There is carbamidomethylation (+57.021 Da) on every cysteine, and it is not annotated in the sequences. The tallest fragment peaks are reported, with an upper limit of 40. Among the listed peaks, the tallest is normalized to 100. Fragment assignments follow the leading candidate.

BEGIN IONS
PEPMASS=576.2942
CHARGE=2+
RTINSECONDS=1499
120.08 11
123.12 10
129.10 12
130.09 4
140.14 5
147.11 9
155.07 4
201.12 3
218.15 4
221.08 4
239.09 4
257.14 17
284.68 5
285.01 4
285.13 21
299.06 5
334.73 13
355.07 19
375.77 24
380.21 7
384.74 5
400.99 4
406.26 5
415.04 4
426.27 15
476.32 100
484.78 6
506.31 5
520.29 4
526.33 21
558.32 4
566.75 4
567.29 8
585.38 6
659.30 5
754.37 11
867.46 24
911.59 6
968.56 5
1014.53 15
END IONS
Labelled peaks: 867.46 y8+, 285.13 b2+, 257.14 a2+, 1014.53 y9+, 129.10 y1-H2O+, 754.37 y7+, 120.08 F immonium, 147.11 y1+, 567.29 precursor-H2O++, 380.21 b3-H2O+, 130.09 y1-NH3+, 218.15 y2+, 201.12 y2-NH3+
Assignment: HFLSSSFQAK - 99%
Modifications: none; Formula: C53H78N14O15; Precursor error: -2.8 ppm; Share of listed intensity explained: 33%; Neutral mass: 1150.574 Da; Residues whose order the peaks leave open: S4-Q8

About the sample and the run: The enzyme used for digestion was trypsin. Acquisition details: instrument LTQ Orbitrap Elite, fragmentation HCD.